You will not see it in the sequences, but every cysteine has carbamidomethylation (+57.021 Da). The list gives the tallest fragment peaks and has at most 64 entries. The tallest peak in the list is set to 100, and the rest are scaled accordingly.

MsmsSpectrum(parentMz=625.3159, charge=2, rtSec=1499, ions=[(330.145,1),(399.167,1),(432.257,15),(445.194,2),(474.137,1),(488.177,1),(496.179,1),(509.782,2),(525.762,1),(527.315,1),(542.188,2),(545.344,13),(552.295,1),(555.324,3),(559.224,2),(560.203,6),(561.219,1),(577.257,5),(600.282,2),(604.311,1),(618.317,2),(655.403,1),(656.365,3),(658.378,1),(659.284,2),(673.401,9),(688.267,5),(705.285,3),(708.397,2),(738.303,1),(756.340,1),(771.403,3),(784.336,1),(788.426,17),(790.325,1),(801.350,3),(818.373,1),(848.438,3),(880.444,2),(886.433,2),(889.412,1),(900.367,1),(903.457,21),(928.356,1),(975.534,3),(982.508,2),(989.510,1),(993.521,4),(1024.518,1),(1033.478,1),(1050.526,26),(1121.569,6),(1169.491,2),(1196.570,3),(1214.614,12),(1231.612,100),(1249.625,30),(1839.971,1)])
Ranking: {"QAFDDQLGSLR": "99%"}
Modifications: none; Chemical formula: C53H84N16O19; Calculated monoisotopic mass: 1248.6099 Da
Marked peaks: {"b3-NH3": 330.15, "y4": 432.26, "y9++": 525.76, "y5": 545.34, "b5-H2O": 559.22, "b5-NH3": 560.20, "y6-NH3": 656.37, "y6": 673.40, "b6-NH3": 688.27, "b6": 705.29, "y7-NH3": 771.40, "y7": 788.43, "b7-NH3": 801.35, "b7": 818.37, "y8-NH3": 886.43, "y8": 903.46, "y9": 1050.53, "y10": 1121.57, "prec": 1249.63}

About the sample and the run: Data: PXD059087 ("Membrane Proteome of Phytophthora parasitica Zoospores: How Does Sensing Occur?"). Source species: Phytophthora nicotianae. Experimental condition: material: zoospore flagella membrane fraction; time: zoospore stage; medium: V8 liquid medium, then 2% water agar for 7 days, zoospores released in water; extract: membrane-enriched (Mem-PER), SDS-PAGE gel band in-gel tryptic digest. The peptides result from digestion with trypsin. The instrument was timsTOF Pro.